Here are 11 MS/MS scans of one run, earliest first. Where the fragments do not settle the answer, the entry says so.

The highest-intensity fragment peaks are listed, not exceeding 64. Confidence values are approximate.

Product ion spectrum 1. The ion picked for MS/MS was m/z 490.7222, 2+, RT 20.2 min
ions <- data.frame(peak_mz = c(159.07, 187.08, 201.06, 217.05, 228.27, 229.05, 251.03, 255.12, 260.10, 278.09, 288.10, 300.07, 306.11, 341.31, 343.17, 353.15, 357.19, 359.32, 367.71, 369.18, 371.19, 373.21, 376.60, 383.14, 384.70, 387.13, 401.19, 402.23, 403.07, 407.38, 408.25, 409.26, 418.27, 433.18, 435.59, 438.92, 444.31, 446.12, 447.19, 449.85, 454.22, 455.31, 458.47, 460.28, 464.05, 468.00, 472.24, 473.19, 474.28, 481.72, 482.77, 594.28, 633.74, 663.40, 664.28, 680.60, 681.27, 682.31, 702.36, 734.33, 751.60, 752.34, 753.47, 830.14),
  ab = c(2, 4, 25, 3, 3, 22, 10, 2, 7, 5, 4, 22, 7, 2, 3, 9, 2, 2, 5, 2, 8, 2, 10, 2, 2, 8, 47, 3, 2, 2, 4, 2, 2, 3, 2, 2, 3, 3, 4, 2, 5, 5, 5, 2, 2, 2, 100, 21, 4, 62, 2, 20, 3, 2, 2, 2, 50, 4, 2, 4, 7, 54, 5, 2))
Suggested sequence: DLASNAM[Oxidation]N[Deamidated]K
Match confidence: 70%
Competing matches: DLASN[Deamidated]AM[Oxidation]NK - 30%
Explained peaks (best match):
m/z 481.72: precursor-H2O++
m/z 752.34: y7
m/z 681.27: y6
m/z 201.06: a2
m/z 229.05: b2
m/z 300.07: b3
m/z 594.28: y5
m/z 376.60: y7++
m/z 387.13: b4
m/z 753.47: y7 isotope
m/z 682.31: y6 isotope
m/z 734.33: y7-H2O
m/z 433.18: y8++
m/z 369.18: b4-H2O

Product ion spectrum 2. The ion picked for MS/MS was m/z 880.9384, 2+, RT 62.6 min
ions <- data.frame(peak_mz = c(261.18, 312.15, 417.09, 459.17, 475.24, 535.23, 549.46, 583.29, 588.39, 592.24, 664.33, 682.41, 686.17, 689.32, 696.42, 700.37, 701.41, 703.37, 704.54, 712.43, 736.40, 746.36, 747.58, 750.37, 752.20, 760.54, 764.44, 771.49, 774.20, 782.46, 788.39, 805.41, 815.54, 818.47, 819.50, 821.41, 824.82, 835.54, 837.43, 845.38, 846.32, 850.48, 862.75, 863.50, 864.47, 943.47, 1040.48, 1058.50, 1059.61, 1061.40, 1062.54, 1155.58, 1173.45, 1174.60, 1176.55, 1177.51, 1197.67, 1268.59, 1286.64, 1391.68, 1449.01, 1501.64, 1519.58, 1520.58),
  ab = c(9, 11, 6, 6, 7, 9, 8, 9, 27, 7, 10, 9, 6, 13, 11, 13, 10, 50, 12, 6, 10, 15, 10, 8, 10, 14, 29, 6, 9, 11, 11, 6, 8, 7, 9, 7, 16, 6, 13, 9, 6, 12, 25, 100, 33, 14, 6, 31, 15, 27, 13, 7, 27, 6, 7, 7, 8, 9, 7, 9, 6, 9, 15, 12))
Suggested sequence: IKAGGGTN[Deamidated]NEDDLTLGGK
Match confidence: 98%
Explained peaks:
m/z 703.37: y7
m/z 1058.50: b11
m/z 588.39: y6
m/z 1173.45: b12
m/z 1061.40: y10
m/z 1519.58: y16
m/z 1059.61: b11 isotope
m/z 943.47: b10
m/z 760.54: y16++
m/z 1062.54: y10 isotope
m/z 700.37: b8
m/z 704.54: y7 isotope
m/z 1520.58: y16 isotope
m/z 696.42: y14++
m/z 1268.59: b13-H2O
m/z 1391.68: y14
m/z 261.18: y3
m/z 682.41: b8-H2O
m/z 1501.64: y16-H2O
m/z 815.54: y17-H2O++
m/z 1176.55: y11
m/z 1155.58: b12-H2O
m/z 1286.64: b13
m/z 475.24: y5
m/z 818.47: y8
m/z 1040.48: b11-H2O
m/z 1174.60: b12 isotope

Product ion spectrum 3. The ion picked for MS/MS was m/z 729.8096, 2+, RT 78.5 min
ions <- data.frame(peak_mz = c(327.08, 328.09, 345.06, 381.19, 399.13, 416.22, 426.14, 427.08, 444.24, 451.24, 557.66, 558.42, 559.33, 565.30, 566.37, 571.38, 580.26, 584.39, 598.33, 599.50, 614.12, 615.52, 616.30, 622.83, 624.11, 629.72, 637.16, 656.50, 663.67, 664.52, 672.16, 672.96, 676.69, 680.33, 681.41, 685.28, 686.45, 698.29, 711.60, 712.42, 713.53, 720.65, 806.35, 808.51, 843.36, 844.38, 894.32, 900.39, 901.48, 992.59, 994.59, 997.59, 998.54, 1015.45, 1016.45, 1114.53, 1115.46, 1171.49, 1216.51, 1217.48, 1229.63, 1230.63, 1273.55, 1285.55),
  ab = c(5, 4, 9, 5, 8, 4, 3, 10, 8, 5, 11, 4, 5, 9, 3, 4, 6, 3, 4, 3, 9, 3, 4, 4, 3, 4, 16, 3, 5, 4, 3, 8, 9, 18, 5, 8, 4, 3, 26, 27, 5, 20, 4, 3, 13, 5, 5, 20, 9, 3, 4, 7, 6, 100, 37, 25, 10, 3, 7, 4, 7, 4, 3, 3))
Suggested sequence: NN[Deamidated]DVDGYDNYIR
Match confidence: 65%
Competing matches: N[Deamidated]NDVDGYDNYIR - 35%
Explained peaks (best match):
m/z 1015.45: y8
m/z 1016.45: y8 isotope
m/z 1114.53: y9
m/z 720.65: precursor-H2O++
m/z 900.39: y7
m/z 680.33: y5
m/z 843.36: y6
m/z 557.66: y9++
m/z 427.08: b4-NH3
m/z 1115.46: y9 isotope
m/z 901.48: y7 isotope
m/z 345.06: b3
m/z 565.30: y4
m/z 672.96: y11++
m/z 444.24: b4
m/z 1229.63: y10
m/z 559.33: b5
m/z 327.08: b3-H2O
m/z 451.24: y3
m/z 844.38: y6 isotope
m/z 681.41: y5 isotope
m/z 894.32: b8
m/z 416.22: a4
m/z 1230.63: y10 isotope
m/z 598.33: b6-H2O
m/z 616.30: b6
m/z 566.37: y4 isotope
m/z 1171.49: b10
m/z 426.14: b4-H2O

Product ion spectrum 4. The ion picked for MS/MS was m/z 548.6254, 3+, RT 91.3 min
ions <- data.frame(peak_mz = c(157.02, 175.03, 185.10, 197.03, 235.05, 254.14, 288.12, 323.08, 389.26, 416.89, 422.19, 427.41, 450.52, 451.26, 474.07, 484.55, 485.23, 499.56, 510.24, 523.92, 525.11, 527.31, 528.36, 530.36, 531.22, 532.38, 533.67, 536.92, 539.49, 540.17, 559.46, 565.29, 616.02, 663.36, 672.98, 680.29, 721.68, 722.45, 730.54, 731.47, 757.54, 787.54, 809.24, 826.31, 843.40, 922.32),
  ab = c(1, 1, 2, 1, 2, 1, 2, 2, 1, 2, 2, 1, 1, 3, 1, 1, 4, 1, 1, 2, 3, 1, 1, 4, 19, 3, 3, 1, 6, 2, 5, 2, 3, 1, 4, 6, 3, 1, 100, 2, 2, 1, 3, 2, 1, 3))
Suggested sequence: AIDNLAVN[Deamidated]LSNENKK
Match confidence: 60%
Competing matches: AIDNLAVNLSN[Deamidated]ENKK - 30%; AIDNLAVNLSNEN[Deamidated]KK - 5%
Explained peaks (best match):
m/z 730.54: y13++
m/z 680.29: b7-NH3
m/z 559.46: y10++
m/z 672.98: y12++
m/z 525.11: y14+++
m/z 616.02: y11++

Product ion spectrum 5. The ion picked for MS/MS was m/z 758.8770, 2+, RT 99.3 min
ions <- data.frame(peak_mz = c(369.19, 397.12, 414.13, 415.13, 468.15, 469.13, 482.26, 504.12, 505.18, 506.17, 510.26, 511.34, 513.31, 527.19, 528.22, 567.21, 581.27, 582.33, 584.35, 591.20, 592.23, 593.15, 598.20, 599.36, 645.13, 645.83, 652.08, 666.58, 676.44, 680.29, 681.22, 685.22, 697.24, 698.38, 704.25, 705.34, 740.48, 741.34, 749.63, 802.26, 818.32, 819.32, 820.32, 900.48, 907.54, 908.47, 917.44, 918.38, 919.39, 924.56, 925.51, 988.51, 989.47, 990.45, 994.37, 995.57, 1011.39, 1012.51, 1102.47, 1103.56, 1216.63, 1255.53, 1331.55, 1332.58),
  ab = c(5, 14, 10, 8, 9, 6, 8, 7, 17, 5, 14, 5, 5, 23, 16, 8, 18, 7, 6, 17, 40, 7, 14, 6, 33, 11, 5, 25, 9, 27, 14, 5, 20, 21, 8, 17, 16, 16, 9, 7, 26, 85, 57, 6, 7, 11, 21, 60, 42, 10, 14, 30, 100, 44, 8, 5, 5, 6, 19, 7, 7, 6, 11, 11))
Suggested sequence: AIDN[Deamidated]LAVNLSNEN[Deamidated]K
Match confidence: 65%
Competing matches: AIDN[Deamidated]LAVNLSN[Deamidated]ENK - 10%; none of these - 25%
Explained peaks (best match):
m/z 989.47: y9
m/z 819.32: y7
m/z 918.38: y8
m/z 820.32: y7 isotope
m/z 990.45: y9 isotope
m/z 919.39: y8 isotope
m/z 592.23: y5
m/z 680.29: b7-H2O
m/z 698.38: b7
m/z 1102.47: y10
m/z 581.27: b6-H2O
m/z 705.34: y6
m/z 505.18: y4
m/z 528.22: b5
m/z 925.51: b9
m/z 510.26: b5-H2O
m/z 397.12: b4-H2O
m/z 681.22: b7-H2O isotope
m/z 1332.58: y12
m/z 908.47: b9-NH3
m/z 415.13: b4
m/z 907.54: b9-H2O
m/z 802.26: y7-NH3
m/z 1103.56: y10 isotope
m/z 593.15: y5 isotope
m/z 1012.51: b10
m/z 900.48: y8-H2O
m/z 1255.53: b12
m/z 506.17: y4 isotope

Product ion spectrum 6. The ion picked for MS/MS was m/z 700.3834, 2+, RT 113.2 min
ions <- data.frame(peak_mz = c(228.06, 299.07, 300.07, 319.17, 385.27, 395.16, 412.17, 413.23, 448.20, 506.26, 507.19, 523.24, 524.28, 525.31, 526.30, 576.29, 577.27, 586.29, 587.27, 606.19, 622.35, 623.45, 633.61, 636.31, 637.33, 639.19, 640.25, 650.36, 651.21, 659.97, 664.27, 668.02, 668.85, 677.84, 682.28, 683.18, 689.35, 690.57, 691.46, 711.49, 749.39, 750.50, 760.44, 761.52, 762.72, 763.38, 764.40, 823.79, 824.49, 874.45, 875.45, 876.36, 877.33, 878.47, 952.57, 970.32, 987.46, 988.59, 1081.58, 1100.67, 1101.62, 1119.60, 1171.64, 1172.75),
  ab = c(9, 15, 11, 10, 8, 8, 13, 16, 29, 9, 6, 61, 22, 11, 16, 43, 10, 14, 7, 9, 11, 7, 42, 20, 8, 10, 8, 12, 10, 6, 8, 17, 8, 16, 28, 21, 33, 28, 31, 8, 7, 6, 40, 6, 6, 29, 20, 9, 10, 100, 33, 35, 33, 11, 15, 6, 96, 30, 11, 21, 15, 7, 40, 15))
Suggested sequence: VQ[Deamidated]AIINALQESGR
Match confidence: 70%
Competing matches: VQAIIN[Deamidated]ALQESGR - 20%
Explained peaks (best match):
m/z 874.45: y8
m/z 987.46: y9
m/z 576.29: y5
m/z 1171.64: y11
m/z 760.44: y7
m/z 689.35: y6
m/z 875.45: y8 isotope
m/z 691.46: precursor-H2O++
m/z 988.59: y9 isotope
m/z 448.20: y4
m/z 1100.67: y10
m/z 526.30: b5
m/z 413.23: b4
m/z 1172.75: y11 isotope
m/z 952.57: b9
m/z 1101.62: y10 isotope
m/z 586.29: y11++
m/z 622.35: b6-H2O
m/z 1081.58: b10
m/z 824.49: b8
m/z 319.17: y3
m/z 577.27: y5 isotope
m/z 395.16: b4-H2O
m/z 385.27: a4
m/z 711.49: b7
m/z 761.52: y7 isotope

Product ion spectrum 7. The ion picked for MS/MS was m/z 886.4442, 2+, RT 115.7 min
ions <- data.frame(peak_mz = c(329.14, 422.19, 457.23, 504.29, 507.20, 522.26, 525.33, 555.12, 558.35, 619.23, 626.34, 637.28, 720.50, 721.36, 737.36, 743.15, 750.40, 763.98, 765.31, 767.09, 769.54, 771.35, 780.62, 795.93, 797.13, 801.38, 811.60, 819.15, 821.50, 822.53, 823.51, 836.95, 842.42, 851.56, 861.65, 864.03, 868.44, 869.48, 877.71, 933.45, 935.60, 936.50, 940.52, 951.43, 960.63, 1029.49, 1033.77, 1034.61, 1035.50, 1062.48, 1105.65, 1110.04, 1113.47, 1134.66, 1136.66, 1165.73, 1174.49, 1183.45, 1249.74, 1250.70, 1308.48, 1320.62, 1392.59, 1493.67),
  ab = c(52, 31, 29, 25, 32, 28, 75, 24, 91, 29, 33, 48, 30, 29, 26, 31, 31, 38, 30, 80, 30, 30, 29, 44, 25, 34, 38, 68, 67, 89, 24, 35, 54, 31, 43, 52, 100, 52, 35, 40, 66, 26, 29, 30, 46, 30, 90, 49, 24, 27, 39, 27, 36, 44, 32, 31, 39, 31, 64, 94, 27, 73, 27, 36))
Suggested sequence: YGTEAN[Deamidated]TVIGN[Deamidated]AGYVLK
Match confidence: 25%
Competing matches: YGTEAN[Deamidated]TVIGNAGYVLK with an M+1 precursor - 15%; none of these - 60%
Explained peaks (best match):
m/z 1250.70: y12
m/z 822.53: y8
m/z 935.60: y9
m/z 1034.61: y10
m/z 637.28: b6
m/z 877.71: precursor-H2O++
m/z 765.31: y7
m/z 619.23: b6-H2O
m/z 522.26: b5
m/z 936.50: y9 isotope
m/z 504.29: b5-H2O
m/z 823.51: y8 isotope
m/z 1035.50: y10 isotope

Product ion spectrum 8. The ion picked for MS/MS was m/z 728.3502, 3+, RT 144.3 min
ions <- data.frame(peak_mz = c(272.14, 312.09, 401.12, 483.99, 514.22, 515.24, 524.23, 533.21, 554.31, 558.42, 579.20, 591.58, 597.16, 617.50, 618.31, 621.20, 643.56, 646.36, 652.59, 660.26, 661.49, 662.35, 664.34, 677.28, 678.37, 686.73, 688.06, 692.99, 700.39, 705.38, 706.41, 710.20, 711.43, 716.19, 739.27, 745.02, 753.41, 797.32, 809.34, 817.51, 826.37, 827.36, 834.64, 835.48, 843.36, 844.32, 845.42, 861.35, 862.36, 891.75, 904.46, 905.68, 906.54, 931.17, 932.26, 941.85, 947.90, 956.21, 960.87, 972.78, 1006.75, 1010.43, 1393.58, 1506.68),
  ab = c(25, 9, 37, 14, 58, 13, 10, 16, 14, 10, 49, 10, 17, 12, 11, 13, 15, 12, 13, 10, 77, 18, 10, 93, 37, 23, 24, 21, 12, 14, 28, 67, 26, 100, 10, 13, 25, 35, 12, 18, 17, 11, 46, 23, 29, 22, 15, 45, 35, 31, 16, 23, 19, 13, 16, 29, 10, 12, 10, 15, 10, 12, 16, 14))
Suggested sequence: FNTNIN[Deamidated]GVSTDN[Deamidated]GGLYIEPR
Match confidence: 40%
Competing matches: FN[Deamidated]TNINGVSTDN[Deamidated]GGLYIEPR - 20%; FN[Deamidated]TNIN[Deamidated]GVSTDNGGLYIEPR - 15%; FNTN[Deamidated]INGVSTDN[Deamidated]GGLYIEPR - 10%
Explained peaks (best match):
m/z 677.28: y5
m/z 661.49: y12++
m/z 514.22: y4
m/z 861.35: b8
m/z 678.37: y5 isotope
m/z 401.12: y3
m/z 797.32: y15++
m/z 891.75: b17++
m/z 843.36: b8-H2O
m/z 272.14: y2
m/z 826.37: b16-H2O++
m/z 1393.58: b14
m/z 904.46: y8
m/z 1506.68: b15
m/z 705.38: b6
m/z 745.02: b15-H2O++
m/z 515.24: y4 isotope
m/z 660.26: y5-NH3 or b13-H2O++

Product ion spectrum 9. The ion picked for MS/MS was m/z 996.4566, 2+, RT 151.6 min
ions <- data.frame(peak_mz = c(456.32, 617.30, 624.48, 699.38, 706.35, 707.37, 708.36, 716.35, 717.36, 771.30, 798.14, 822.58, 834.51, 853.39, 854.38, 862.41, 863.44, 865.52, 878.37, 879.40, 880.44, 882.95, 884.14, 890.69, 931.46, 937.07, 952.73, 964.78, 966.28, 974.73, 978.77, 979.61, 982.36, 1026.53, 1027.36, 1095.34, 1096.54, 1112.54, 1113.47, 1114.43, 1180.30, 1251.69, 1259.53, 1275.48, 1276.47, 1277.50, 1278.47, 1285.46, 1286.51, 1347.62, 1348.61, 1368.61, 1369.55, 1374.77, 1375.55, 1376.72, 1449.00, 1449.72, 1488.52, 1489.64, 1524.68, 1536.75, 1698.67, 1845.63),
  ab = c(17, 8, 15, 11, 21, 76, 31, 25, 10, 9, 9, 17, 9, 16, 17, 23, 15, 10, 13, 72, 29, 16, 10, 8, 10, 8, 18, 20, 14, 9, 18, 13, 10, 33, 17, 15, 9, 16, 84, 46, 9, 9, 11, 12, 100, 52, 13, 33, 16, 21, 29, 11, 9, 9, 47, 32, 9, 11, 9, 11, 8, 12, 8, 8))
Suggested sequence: LNEM[Oxidation]IVYSFGDPSNN[Deamidated]FK
Match confidence: 50%
Competing matches: LNEM[Oxidation]IVYSFGDPSN[Deamidated]NFK - 30%; none of these - 20%
Explained peaks (best match):
m/z 1276.47: y11
m/z 1113.47: y10
m/z 707.37: y6
m/z 879.40: y8 or b7
m/z 1277.50: y11 isotope
m/z 1375.55: y12
m/z 1114.43: y10 isotope
m/z 1285.46: b11
m/z 1026.53: y9
m/z 1376.72: y12 isotope
m/z 708.36: y6 isotope
m/z 716.35: b6
m/z 862.41: b7-NH3
m/z 1027.36: y9 isotope
m/z 882.95: y15++
m/z 1286.51: b11 isotope
m/z 863.44: b7-NH3 isotope
m/z 699.38: b6-NH3
m/z 1259.53: y11-NH3
m/z 717.36: b6 isotope
m/z 1698.67: b15
m/z 1845.63: b16
m/z 617.30: b5

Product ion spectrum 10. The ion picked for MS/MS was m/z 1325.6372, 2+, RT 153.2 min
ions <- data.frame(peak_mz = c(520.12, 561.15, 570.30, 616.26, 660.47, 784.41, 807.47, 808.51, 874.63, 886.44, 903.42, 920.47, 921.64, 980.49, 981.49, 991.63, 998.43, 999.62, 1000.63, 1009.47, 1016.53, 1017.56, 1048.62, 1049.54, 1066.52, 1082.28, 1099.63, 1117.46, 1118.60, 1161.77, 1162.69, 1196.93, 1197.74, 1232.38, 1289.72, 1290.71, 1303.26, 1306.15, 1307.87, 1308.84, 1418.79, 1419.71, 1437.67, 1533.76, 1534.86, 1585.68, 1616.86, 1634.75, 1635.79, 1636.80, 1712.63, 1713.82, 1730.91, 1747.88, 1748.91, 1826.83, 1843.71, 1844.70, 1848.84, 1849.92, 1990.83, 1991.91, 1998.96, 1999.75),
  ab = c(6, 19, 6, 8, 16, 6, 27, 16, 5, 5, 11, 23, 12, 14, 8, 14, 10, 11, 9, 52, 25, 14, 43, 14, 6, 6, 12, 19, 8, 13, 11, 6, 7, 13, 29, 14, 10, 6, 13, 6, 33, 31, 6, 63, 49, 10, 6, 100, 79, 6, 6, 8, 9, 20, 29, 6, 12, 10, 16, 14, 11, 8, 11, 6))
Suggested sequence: EQNFDPATITN[Deamidated]EQLGALFVEEQR
Match confidence: 90%
Competing matches: EQNFDPATITNEQ[Deamidated]LGALFVEEQR - 5%
Explained peaks (best match):
m/z 1634.75: y14
m/z 1635.79: y14 isotope
m/z 1533.76: y13
m/z 1009.47: y18++
m/z 1534.86: y13 isotope
m/z 1048.62: y9
m/z 1418.79: y12
m/z 1419.71: y12 isotope
m/z 1289.72: y11
m/z 807.47: y6
m/z 1016.53: b9
m/z 920.47: y7
m/z 1747.88: y15
m/z 1117.46: b10
m/z 561.15: y4
m/z 660.47: y5
m/z 1848.84: y16
m/z 808.51: y6 isotope
m/z 1849.92: y16 isotope
m/z 1049.54: y9 isotope
m/z 1017.56: b9 isotope
m/z 1290.71: y11 isotope
m/z 991.63: y8
m/z 1232.38: b11
m/z 1161.77: y10
m/z 921.64: y7 isotope
m/z 1843.71: b17
m/z 1099.63: b10-H2O
m/z 1998.96: y18-H2O
m/z 903.42: b8
m/z 1162.69: y10 isotope
m/z 1990.83: b18
m/z 999.62: b9-NH3
m/z 998.43: b9-H2O
m/z 1844.70: b17 isotope
m/z 1585.68: b14-NH3
m/z 1730.91: b16 or y15-NH3
m/z 1991.91: b18 isotope
m/z 1118.60: b10 isotope
m/z 1713.82: b16-NH3
m/z 616.26: b5-H2O
m/z 1712.63: b16-H2O
m/z 1066.52: y19++
m/z 784.41: b7-H2O
m/z 1196.93: y21++
m/z 1616.86: y14-H2O
m/z 1826.83: b17-NH3
m/z 874.63: y15++
m/z 886.44: b8-NH3

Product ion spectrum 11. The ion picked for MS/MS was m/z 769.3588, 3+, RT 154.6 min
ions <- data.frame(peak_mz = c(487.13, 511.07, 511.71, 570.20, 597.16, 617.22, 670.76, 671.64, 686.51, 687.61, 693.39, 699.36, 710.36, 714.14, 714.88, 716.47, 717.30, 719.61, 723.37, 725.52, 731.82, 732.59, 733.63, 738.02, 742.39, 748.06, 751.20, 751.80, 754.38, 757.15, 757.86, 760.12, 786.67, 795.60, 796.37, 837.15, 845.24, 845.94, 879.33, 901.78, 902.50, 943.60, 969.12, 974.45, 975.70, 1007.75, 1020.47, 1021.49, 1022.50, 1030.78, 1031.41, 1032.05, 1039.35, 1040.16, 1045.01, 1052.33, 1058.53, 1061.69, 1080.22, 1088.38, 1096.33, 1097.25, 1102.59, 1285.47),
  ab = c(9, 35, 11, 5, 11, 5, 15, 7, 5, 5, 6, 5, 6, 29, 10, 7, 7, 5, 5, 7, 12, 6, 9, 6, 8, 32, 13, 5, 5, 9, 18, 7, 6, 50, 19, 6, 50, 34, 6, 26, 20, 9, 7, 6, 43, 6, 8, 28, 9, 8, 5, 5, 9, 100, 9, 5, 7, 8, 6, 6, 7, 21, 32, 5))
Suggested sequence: LNEM[Oxidation]IVYSFGDPSNN[Deamidated]FKEGK
Match confidence: 75%
Competing matches: LNEM[Oxidation]IVYSFGDPSN[Deamidated]NFKEGK - 20%
Explained peaks (best match):
m/z 1040.16: y18++
m/z 845.24: y15++
m/z 795.60: y14++
m/z 975.70: y17++
m/z 714.14: y13++
m/z 1021.49: y9
m/z 901.78: y16++
m/z 1097.25: y19++
m/z 670.76: y12++
m/z 731.82: y19+++
m/z 597.16: y11++
m/z 1022.50: y9 isotope
m/z 487.13: b4-NH3
m/z 716.47: b6
m/z 879.33: b7
m/z 1285.47: b11
m/z 723.37: y6
m/z 699.36: b6-NH3
m/z 617.22: b5

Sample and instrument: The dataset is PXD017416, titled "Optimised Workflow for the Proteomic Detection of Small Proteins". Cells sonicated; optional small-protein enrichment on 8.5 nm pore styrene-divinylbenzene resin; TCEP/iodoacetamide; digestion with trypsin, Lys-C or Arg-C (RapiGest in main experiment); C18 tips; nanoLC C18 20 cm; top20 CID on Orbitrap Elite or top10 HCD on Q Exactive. Sample details: organism: Bacillus subtilis; strain: 168 trp+; material: cells; extract: Arg-C digest; method: LTQ Orbitrap Elite, CID. The protein sample was treated with trypsin for digestion. The method of fragmentation was CID. Fragment masses are of low resolution, good to about 0.5 m/z.